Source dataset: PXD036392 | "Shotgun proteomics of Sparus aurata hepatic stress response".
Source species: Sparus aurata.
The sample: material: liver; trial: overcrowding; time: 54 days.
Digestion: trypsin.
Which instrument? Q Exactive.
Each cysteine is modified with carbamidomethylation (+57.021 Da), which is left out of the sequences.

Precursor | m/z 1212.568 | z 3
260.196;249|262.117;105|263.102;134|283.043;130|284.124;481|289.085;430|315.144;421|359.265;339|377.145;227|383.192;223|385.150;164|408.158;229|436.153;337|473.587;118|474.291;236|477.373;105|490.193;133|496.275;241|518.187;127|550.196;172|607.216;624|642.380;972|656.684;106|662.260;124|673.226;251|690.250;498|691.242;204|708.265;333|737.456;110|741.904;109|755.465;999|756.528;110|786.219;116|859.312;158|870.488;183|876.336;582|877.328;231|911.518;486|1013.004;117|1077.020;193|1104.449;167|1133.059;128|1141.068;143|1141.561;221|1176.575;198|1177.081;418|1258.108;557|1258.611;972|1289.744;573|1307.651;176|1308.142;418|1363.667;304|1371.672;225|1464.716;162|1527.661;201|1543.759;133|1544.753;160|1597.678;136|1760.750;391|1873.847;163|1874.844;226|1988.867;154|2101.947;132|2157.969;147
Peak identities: 260.196 (y2), 262.117 (FN internal), 263.102 (DF internal), 284.124 (PAD internal), 289.085 (b2), 315.144 (WQ internal), 359.265 (y3), 377.145 (DFN internal), 383.192 (PADV internal), 408.158 (a3), 436.153 (b3), 474.291 (y4), 496.275 (PADVI internal), 550.196 (b4), 607.216 (b5), 642.380 (y6), 690.250 (b6-H2O), 691.242 (b6-NH3), 708.265 (b6), 737.456 (y7-H2O), 755.465 (y7), 870.488 (y8), 876.336 (b7-H2O), 1104.449 (b9-NH3), 1141.068 (y19(2+)), 1141.561 (y19(2+) 13C), 1176.575 (y20(2+)), 1177.081 (y20(2+) 13C), 1258.108 (y21(2+)), 1258.611 (y21(2+) 13C), 1307.651 (y22(2+)), 1308.142 (y22(2+) 13C), 1371.672 (y23(2+)), 1464.716 (y24(2+)), 1543.759 (y26(2+))
Proposed sequence: [+42.0106]-MDFNGTWQVYAQENYEEFLRAMDLPADVIK
Match probability: 0.99
Molecular formula: C164H239N39O51S2
Explained intensity: 69%
Measured neutral mass: 3634.682 Da
Order not fixed by the main ion series: M1-D2, Q12-M22, P25-A26, I29-K30